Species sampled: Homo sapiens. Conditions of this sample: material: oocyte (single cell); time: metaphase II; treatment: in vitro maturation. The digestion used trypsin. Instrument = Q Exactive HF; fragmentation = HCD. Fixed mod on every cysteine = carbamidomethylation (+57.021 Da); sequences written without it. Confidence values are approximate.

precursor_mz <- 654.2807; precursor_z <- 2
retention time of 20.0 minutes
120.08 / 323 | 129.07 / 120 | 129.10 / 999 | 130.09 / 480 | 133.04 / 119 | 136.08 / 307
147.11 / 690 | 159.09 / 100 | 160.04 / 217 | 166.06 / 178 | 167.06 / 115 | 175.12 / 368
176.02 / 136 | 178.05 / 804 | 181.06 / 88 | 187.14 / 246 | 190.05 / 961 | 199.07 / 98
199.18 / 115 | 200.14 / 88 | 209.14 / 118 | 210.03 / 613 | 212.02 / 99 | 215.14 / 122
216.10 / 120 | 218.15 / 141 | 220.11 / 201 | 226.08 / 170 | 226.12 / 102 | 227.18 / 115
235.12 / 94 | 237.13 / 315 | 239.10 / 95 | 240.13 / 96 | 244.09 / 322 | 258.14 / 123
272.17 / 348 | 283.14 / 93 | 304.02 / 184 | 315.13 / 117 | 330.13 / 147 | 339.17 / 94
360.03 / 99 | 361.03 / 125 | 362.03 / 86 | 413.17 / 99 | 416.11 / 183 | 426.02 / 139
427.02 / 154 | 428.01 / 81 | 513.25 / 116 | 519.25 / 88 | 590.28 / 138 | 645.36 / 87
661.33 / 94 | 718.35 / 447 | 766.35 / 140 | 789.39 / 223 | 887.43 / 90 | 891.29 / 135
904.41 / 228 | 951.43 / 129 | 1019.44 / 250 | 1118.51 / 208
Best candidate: [Acetyl]-M[Oxidation]VDDAGAAESQR
Estimated probability: 0.99
Modifications: acetylation on the N-terminus and oxidation on M1
Monoisotopic mass: 1306.5459 Da
Precursor mass error: +0.7 ppm
Intensity explained: 25%
Precursor neutral mass: 1306.547 Da
Stretches of unproven order: E9-Q11
Interpreted peaks: [(175.12, "y1+"), (190.05, "b1+"), (244.09, "int DAG"), (315.13, "int DAGA"), (330.13, "int VDD"), (519.25, "y4+"), (661.33, "y6+"), (718.35, "y7+"), (789.39, "y8+"), (904.41, "y9+"), (1019.44, "y10+"), (1118.51, "y11+")]